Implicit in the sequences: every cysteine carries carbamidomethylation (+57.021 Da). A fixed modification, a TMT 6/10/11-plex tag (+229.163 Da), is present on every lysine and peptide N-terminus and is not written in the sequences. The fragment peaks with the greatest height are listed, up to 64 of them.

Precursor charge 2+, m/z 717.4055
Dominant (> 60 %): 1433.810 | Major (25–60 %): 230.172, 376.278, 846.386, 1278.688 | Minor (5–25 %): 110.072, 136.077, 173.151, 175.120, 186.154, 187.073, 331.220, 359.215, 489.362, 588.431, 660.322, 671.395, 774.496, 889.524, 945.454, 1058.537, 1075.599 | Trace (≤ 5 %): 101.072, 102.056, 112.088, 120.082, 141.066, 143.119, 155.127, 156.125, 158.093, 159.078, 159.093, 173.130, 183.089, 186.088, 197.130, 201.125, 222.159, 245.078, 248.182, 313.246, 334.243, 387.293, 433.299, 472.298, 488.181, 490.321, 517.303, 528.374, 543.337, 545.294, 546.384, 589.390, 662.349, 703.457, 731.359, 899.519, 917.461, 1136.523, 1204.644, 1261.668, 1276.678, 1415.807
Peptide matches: {"EWDADVIK": "99%"}
Mods: only the fixed ones | Molecular formula: C60[13C]8H106N12[15N]2O19 | Cleavages seen: 7 of 7 | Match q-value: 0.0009 | Protein match: UTP--glucose-1-phosphate uridylyltransferase (galU, Q0K840) | Protein's organism: Cupriavidus necator
Interpreted peaks:
376.278,y1
489.362,y2
588.431,y3
703.457,y4
774.496,y5
889.524,y6
1075.599,y7
359.215,b1
545.294,b2
660.322,b3
731.359,b4
846.386,b5
945.454,b6
1058.537,b7
331.220,a1
517.303,a2
917.461,a6
1433.810,parent
488.181,int WDAD
102.056,E immonium
159.093,W immonium
230.172,cleaved tag

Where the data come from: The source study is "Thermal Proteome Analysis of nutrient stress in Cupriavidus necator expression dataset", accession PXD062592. In terms of species, the sample is from Cupriavidus necator H16. Conditions of this sample: strain: H16; material: cells. Digested with trypsin. Instrument: Q Exactive. Fragment peaks have been charge-reduced to 1+ wherever their charge could be determined.